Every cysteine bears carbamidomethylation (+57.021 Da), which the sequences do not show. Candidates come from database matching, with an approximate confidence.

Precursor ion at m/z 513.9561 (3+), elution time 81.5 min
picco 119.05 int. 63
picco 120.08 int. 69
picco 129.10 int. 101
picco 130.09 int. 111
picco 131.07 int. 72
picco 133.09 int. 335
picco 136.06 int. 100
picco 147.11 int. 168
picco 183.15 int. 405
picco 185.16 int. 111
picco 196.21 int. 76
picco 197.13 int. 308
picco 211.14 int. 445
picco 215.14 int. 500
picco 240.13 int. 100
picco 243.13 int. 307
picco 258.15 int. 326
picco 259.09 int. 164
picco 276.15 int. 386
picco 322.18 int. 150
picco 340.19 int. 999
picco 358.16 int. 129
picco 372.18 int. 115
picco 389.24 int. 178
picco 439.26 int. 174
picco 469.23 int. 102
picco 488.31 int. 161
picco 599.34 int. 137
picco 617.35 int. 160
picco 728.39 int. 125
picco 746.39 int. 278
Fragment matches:
b3 340.19
a2 215.14
int(LP) 211.14
int(LP-28) 183.15
y2 276.15
y2-18 258.15
b2 243.13
y6 746.39
y3 389.24
int(PLEV) 439.26
y1 147.11
int(EE) 259.09
y4 488.31
y5 617.35
b3-18 322.18
y5-18 599.34
int(EEV) 358.16
y6-18 728.39
int(LEE) 372.18
y1-17 130.09
y1-18 129.10
ID: ELPLEVLEEVLEK 99%
Share of listed intensity explained: 81%
Cleavages seen: 8 of 12
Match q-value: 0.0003

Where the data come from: Species of origin: Klebsiella pneumoniae. Peptides were produced with trypsin as the protease. Instrument for these spectra: TripleTOF 5600.